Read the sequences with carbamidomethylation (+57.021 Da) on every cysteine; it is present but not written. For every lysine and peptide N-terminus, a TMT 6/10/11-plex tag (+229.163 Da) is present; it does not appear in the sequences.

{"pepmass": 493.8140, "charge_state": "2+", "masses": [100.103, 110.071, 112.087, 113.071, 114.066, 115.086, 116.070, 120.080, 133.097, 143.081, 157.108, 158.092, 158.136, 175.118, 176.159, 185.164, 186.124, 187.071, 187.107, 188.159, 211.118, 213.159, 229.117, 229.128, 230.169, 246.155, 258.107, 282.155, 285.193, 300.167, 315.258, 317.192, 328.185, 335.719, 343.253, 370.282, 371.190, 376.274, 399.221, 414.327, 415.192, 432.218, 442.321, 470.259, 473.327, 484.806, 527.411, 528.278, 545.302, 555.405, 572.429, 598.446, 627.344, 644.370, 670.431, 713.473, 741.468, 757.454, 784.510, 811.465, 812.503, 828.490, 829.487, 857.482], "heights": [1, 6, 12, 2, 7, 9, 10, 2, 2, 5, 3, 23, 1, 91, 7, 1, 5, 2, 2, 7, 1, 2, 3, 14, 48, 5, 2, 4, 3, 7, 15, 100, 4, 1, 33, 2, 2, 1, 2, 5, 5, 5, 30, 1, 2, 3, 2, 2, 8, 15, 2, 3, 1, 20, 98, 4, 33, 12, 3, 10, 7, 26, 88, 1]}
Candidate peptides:
1. LVLDAAR [99%]
Modified residues: only the fixed ones
Molecular formula: C41[13C]4H80N11[15N]O12
Order not shown by the fragments: none
What each peak is:
112.087 → imm(R-NH3)
115.086 → int. AA-CO
143.081 → int. AA
157.108 → y1-H2O
158.092 → y1-NH3
175.118 → y1
185.164 → int. VL-CO
187.071 → int. DA
213.159 → int. VL
229.117 → int. LD
229.128 → y2-NH3
230.169 → tag ion
246.155 → y2
258.107 → int. DAA
300.167 → y3-NH3
315.258 → a1
317.192 → y3
328.185 → int. VLD
343.253 → b1
371.190 → int. LDAA
399.221 → int. VLDA
414.327 → a2
415.192 → y4-NH3
432.218 → y4
442.321 → b2
484.806 → prec-H2O^2
527.411 → a3
528.278 → y5-NH3
545.302 → y5
555.405 → b3
627.344 → y6-NH3
644.370 → y6
670.431 → b4
713.473 → a5
741.468 → b5
784.510 → a6
812.503 → b6

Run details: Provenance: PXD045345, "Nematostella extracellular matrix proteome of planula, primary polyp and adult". Taxon: Nematostella vectensis. The sample: material: decellularized mesoglea (extracellular matrix). Digested with trypsin. The instrument in this experiment was Q Exactive.